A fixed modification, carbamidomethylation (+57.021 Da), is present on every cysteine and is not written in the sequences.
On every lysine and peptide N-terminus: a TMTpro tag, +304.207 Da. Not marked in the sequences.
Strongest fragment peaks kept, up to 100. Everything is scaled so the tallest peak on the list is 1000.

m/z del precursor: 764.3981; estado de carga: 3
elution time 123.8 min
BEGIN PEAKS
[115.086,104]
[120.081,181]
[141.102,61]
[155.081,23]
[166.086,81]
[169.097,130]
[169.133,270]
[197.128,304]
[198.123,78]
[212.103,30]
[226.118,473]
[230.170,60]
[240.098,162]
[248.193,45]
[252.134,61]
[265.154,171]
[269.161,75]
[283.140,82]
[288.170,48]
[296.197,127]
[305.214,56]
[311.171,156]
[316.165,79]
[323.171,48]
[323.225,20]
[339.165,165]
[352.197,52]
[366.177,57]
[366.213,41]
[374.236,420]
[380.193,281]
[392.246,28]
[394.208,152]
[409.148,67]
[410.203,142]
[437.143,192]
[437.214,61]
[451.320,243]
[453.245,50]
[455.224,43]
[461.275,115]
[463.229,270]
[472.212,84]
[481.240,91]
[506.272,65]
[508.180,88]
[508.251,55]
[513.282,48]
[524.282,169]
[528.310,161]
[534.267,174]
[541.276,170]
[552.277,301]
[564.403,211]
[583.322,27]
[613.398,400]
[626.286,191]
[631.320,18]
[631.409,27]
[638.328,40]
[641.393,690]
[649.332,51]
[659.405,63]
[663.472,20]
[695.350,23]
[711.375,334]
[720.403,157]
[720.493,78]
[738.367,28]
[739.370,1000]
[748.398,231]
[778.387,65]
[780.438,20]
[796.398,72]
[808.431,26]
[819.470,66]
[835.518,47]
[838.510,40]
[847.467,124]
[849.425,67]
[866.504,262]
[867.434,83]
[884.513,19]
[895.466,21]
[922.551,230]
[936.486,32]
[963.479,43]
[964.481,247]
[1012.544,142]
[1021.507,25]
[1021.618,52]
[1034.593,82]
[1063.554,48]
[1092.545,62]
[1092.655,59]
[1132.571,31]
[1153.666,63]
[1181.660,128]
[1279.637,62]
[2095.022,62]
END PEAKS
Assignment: S[Phospho]PGLPQPAFPPGQTAPVVF - 0.99
Elemental formula: C99[13C]7H161N22[15N]2O30P
Monoisotopic mass: 2290.1724 Da
Precursor mass error: +0.0 ppm
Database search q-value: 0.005
From protein: Eukaryotic translation initiation factor 4 gamma 1 (Eif4g1, Q6NZJ6)
Species: Mus musculus
Observed mass: 2290.172 Da
Peptide ends: one end was not made by the enzyme
Order not fixed by the main ion series: P2-G3, P5-Q6, P7-A8, P10-A15, P16-V17
Ion assignments: 120.081 -> immonium F, 166.086 -> y1, 252.134 -> PPG internal, 265.154 -> y2, 283.140 -> PGQ internal, 296.197 -> PVV internal, 305.214 -> cleaved tag, 316.165 -> PAF internal, 323.171 -> PQP internal, 380.193 -> PPGQ internal, 394.208 -> PQPA internal, 455.224 -> PGQTA internal, 461.275 -> y4, 472.212 -> b1, 481.240 -> PPGQT internal, 528.310 -> b3-98, 541.276 -> PQPAF internal, 552.277 -> PPGQTA internal, 626.286 -> b3, 638.328 -> PQPAFP internal, 641.393 -> b4-98, 711.375 -> a4, 739.370 -> b4, 866.504 -> b6-98, 936.486 -> a6, 964.481 -> b6, 1012.544 -> y10, 1034.593 -> b8-98, 1132.571 -> b8, 1181.660 -> b9-98, 1279.637 -> b9

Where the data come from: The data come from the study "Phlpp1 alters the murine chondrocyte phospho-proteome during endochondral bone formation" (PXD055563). Origin (species): Mus musculus. Sample conditions: material: chondrocytes; extract: phosphopeptide enriched (Fe-NTA); fraction: 11. The peptides result from digestion with trypsin. Which instrument? Orbitrap Fusion Lumos.